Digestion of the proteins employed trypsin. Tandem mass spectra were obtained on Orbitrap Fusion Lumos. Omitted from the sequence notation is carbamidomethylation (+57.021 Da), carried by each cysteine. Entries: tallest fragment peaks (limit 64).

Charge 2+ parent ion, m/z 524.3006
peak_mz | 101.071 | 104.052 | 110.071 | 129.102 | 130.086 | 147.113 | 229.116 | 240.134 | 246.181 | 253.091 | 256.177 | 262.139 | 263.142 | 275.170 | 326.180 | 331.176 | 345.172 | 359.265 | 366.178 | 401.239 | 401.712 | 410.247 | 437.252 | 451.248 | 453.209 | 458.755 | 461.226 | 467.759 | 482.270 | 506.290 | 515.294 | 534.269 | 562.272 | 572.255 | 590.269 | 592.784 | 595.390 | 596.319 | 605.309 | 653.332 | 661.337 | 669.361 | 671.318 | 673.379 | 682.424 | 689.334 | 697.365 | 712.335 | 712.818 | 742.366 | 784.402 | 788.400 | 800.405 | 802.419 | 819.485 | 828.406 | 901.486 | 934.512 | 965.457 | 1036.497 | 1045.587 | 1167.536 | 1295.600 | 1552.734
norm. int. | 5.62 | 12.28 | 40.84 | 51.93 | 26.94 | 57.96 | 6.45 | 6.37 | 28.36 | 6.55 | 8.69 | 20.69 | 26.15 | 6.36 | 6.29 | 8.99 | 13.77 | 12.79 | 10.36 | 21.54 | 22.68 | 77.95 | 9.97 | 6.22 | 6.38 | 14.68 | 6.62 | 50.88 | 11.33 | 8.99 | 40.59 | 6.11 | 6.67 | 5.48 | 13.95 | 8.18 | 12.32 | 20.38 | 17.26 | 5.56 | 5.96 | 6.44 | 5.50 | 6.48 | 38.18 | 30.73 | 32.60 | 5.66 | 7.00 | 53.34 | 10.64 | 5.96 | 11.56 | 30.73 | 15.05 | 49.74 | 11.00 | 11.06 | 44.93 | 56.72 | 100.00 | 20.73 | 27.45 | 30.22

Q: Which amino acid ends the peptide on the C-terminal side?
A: Lysine, K.

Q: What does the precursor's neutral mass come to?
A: The neutral mass is 1046.587 Da, from (m/z − 1.00728) × 2.

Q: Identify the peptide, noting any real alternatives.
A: IDHSHVLVK (0.99)

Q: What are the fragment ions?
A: y7²⁺ (410.247); y1 (147.113); y1-H2O (129.102); y8²⁺ (467.759); imm(H) (110.071); precursor-H2O²⁺ (515.294); y6 (682.424); b6 (689.334); b7 (802.419); y2 (246.181); y1-NH3 (130.086); b7²⁺ (401.712); y7-H2O²⁺ (401.239); y7 (819.485); y8-H2O²⁺ (458.755); b5 (590.269); b6²⁺ (345.172); y3 (359.265); y5 (595.390); y8 (934.512); b8 (901.486); b7-H2O (784.402); b3 (366.178); int SHVL (437.252); a5 (562.272); int HSHV (461.226); int DH (253.091); b2 (229.116); b4 (453.209); b8²⁺ (451.248); a6 (661.337); b6-H2O (671.318); b5-H2O (572.255)

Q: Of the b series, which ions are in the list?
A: b2, b3, b4, b5, b6, b7 and b8.

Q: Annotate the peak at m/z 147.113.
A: That's y1 at m/z 147.113, in other words the last residue (K), charge 1+.

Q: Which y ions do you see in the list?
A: y1, y2, y3, y5, y6, y7 and y8.